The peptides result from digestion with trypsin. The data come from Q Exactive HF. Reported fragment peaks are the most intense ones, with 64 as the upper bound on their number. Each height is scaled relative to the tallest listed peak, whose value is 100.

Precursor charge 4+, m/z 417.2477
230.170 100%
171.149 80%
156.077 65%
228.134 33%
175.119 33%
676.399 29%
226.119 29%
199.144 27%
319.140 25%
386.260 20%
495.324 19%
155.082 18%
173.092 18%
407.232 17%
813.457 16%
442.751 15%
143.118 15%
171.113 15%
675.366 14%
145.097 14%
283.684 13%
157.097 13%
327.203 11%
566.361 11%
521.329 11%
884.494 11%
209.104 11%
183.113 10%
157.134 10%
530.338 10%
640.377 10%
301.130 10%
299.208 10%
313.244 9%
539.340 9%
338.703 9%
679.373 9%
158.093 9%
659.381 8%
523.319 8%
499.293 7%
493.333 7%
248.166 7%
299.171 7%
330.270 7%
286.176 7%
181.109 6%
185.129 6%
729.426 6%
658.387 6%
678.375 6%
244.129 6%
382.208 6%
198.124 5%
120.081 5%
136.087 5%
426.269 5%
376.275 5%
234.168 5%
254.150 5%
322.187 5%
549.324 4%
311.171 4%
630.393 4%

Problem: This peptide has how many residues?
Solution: Residue count: 14.

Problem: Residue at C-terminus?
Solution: Histidine (H)

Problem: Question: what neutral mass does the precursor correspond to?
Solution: 1664.962 Da. Working: subtract the proton mass 1.00728 from the m/z, then multiply by 4.

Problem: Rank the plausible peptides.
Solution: VVAGVATALAHK[TMT6plex]YH - 0.99

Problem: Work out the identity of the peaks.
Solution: 156.08 -> y(1); 319.14 -> y(2); 676.40 -> y(3); 338.70 -> y(3)(2+); 813.46 -> y(4); 407.23 -> y(4)(2+); 884.49 -> y(5); 442.75 -> y(5)(2+); 499.29 -> y(6)(2+); 199.14 -> b(2); 327.20 -> b(4); 426.27 -> b(5); 301.13 -> y(2)-H2O; 658.39 -> y(3)-H2O; 171.15 -> a(2); 299.21 -> a(4); 226.12 -> internal ATA-H2O; 228.13 -> internal VAG; 244.13 -> internal ATA; 286.18 -> internal TAL; 299.17 -> internal AGVA; 322.19 -> internal LAH; 566.36 -> internal AHK[TMT6plex]; 729.43 -> internal AHK[TMT6plex]Y; 230.17 -> tag ion

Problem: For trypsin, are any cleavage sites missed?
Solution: 1, located after K12.

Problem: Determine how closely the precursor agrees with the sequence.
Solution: Error +3.1 ppm vs. calculated m/z 417.2464.

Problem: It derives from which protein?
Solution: Hemoglobin subunit beta-2 (Hbb-b2, P02089), residues 134 to 147 (not unique: other genes encoding it, 3).

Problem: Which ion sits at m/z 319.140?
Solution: mz=319.140; ion=y(2); description=the last 2 residues (YH), charge 1+